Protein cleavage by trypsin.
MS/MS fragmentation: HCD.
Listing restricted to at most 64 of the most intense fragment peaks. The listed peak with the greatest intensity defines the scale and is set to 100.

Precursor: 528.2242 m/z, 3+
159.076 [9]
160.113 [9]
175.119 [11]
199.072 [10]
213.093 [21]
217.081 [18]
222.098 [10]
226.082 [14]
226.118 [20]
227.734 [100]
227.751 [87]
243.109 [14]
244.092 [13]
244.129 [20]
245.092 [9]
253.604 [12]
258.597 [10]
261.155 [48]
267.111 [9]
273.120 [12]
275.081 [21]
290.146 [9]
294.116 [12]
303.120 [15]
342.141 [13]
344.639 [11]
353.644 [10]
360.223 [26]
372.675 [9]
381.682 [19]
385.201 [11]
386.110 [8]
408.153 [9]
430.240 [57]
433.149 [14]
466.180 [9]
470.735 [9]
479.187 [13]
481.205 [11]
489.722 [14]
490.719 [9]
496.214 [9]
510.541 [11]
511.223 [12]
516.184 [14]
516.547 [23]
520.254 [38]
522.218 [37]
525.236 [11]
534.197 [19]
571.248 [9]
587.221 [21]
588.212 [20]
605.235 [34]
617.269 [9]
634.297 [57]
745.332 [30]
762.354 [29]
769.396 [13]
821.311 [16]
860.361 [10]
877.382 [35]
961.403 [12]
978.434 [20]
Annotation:
* 159.08 = b(2)
* 199.07 = internal-TD-H2O
* 217.08 = internal-TD
* 243.11 = internal-QN
* 244.09 = internal-DQ
* 244.13 = y(2)-NH3
* 261.16 = y(2)
* 273.12 = b(3)
* 275.08 = internal-NC(cam)
* 360.22 = y(3)
* 381.68 = y(6)(2+)
* 433.15 = b(4)
* 481.21 = y(8)-NH3(2+)
* 489.72 = y(8)(2+)
* 516.18 = b(5)-H2O
* 520.25 = y(4)
* 522.22 = precursor-H2O(3+)
* 525.24 = y(9)(2+)
* 534.20 = b(5)
* 587.22 = b(6)-H2O
* 588.21 = b(6)-NH3
* 605.24 = b(6)
* 617.27 = y(5)-NH3
* 634.30 = y(5)
* 745.33 = y(6)-NH3
* 762.35 = y(6)
* 821.31 = b(8)
* 860.36 = y(7)-NH3
* 877.38 = y(7)
* 961.40 = y(8)-NH3
* 978.43 = y(8)
ID: TGNC(cam)TATDQNC(cam)VNK
How sure: 99%
Modifications: carbamidomethylation on C4 and carbamidomethylation on C11
Molecular formula: C59H99N21O26S2
Theoretical neutral mass: 1581.6512 Da
Precursor error: -0.2 ppm
Explained intensity: 53%
Bonds covered: 11 of 13
Precursor neutral mass: 1581.651 Da
Order not fixed by the main ion series: T1-G2, N13-K14